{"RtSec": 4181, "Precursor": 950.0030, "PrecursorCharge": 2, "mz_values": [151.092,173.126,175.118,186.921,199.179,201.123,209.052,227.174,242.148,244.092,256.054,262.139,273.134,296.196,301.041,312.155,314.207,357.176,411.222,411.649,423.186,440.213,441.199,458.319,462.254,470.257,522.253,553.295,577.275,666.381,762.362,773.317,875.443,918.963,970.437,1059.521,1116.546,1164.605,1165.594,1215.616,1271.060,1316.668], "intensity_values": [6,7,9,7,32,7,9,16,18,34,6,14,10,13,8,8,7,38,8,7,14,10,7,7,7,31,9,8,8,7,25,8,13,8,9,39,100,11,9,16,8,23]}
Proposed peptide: IIQDLTVGPSLGQDSIDK
Reliability: 0.99
Modifications: none | Calculated monoisotopic mass: 1897.9997 Da | Matched intensity: 71% | Neutral mass: 1897.991 Da | Order taken from the database: Q3-D4, P9-S10, G12-Q13, S15-I16, D17-K18
Fragment matches: 173.126: internal TV-CO, 199.179: a2, 201.123: internal TV, 227.174: b2, 242.148: internal IQ, 244.092: internal QD, 262.139: y2, 296.196: internal LTV-H2O, 314.207: internal LTV, 357.176: internal IQD, 462.254: y4, 470.257: b4, 577.275: y5, 666.381: b6-H2O, 762.362: y7, 875.443: y8, 1059.521: y10, 1116.546: y11, 1215.616: y12, 1316.668: y13

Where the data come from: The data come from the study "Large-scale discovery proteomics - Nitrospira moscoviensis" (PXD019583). Taxon: Nitrospira moscoviensis. Sample details: run type: fraction series; strain: M-1; genome: NZ_CP011801.1; material: cells; medium: NOB mineral salts medium with nitrite; setting: membrane bioreactor, steady state; extract: soluble protein fraction, high pH reversed-phase fractionated; fraction: high pH fraction 8. The proteins had been digested by trypsin. Spectrometer: Q Exactive.